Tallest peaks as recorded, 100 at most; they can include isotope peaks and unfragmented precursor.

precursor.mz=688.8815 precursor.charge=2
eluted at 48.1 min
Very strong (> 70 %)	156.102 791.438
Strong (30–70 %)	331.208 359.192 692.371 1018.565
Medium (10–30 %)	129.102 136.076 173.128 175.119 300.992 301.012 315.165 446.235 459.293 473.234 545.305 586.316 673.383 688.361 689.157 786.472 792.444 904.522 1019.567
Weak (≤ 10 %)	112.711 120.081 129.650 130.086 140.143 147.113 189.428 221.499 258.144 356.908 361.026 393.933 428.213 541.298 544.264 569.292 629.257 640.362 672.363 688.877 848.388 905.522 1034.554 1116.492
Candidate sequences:
1. TGK[+72.0211]NIVFVDGVR (prob. 90%)
Modifications: lactylation on K3 | Molecular formula: C61H101N17O19 | Error: +1.8 ppm | Cleavages seen: 8 of 11 | Residues the ladder does not order: T1-K3, G10-V11
Assigned peaks: immonium F = 120.081, y1 = 175.119, GK[+72.0211] internal = 258.144, K[+72.0211]N internal = 315.165, y3 = 331.208, b3 = 359.192, y4 = 446.235, IVFV internal = 459.293, b4 = 473.234, y5 = 545.305, b5-NH3 = 569.292, b5 = 586.316, p++ = 688.877, y6 = 692.371, y7 = 791.438, y7 isotope = 792.444, y8 = 904.522, y8 isotope = 905.522, y9 = 1018.565, y9 isotope = 1019.567

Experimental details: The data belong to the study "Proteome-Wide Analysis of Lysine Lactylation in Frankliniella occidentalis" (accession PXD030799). Source species: Frankliniella sp. BIOUG14947-G11. Experimental condition: material: whole insect; extract: anti-lactyllysine immunoaffinity enrichment. Peptides were produced with trypsin as the protease. MS instrument: Q Exactive HF | fragmentation: HCD.